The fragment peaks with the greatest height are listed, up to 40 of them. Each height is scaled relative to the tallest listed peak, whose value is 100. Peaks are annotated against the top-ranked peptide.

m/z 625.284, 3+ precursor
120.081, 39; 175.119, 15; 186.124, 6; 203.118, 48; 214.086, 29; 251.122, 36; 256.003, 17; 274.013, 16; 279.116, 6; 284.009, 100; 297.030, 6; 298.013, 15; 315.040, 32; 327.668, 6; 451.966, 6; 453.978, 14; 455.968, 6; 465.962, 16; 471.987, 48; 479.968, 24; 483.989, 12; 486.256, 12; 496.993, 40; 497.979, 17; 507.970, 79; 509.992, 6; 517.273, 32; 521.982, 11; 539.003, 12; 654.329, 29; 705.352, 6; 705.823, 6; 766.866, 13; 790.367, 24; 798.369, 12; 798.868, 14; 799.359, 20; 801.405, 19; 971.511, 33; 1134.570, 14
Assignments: 175.119 y(1) +R | 517.273 y(5) | 654.329 y(6) +H | 327.668 y(6)++ | 801.405 y(7) +F | 971.511 y(9) +GL | 486.256 y(9)++ | 1134.570 y(10) +Y | 798.369 y(14)++ | 279.116 b(2) +FM | 251.122 a(2) | 120.081 Imm-F | 798.868 y(14)++ M+1
Candidates, best first:
- FMGEM(ox)QYGLFHGEGVR (0.85)
Intensity explained: 30% | Protein: Clarin-1 (CLRN1, P58418) | Organism: Homo sapiens | Measured neutral mass: 1872.830 Da | Residues whose order the peaks leave open: F1-M2, G3-Q6, G8-L9, G12-V15

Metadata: Material from Homo sapiens was analysed. The digest was prepared with trypsin. Fragmentation technique: HCD.